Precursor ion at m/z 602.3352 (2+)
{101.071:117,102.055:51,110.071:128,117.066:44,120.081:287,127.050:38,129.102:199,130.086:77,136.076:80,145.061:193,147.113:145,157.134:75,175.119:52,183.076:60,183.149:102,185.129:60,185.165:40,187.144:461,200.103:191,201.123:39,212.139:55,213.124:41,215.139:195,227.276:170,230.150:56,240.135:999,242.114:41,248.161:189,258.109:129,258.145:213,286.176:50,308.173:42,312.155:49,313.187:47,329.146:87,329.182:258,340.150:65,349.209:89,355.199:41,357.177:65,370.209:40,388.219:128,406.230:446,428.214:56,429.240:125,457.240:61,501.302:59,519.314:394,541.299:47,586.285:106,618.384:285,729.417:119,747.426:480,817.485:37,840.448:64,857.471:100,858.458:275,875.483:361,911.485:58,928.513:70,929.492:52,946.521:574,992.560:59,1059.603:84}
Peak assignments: immonium Q 101.071 | immonium E 102.055 | a1 117.066 | y1-H2O 129.102 | y1-NH3 130.086 | b1 145.061 | y1 147.113 | int LA-CO 157.134 | int LA 185.129 | int AQ 200.103 | a2 230.150 | b2-H2O 240.135 | y2 248.161 | int QE 258.109 | b2 258.145 | int LAQ 313.187 | int AQE 329.146 | b3 329.182 | y3 349.209 | int QEV 357.177 | y4-H2O 388.219 | y4 406.230 | int AQEV 428.214 | y8-H2O 2+ 429.240 | b4 457.240 | y5-H2O 501.302 | y5 519.314 | b5 586.285 | y6 618.384 | y7-H2O 729.417 | y7 747.426 | y8-H2O 857.471 | y8-NH3 858.458 | y8 875.483 | y9-H2O 928.513 | y9-NH3 929.492 | y9 946.521 | y10 1059.603
Best match: [Carbamyl]-TLAQEVLGTTK - 90%
Theoretical neutral mass: 1202.6507 Da; Precursor error: +4.3 ppm; Matched intensity: 75%; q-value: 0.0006; Measured neutral mass: 1202.656 Da; Stretches of unproven order: none

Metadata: Cleavage enzyme: trypsin. Fragmentation mode: HCD.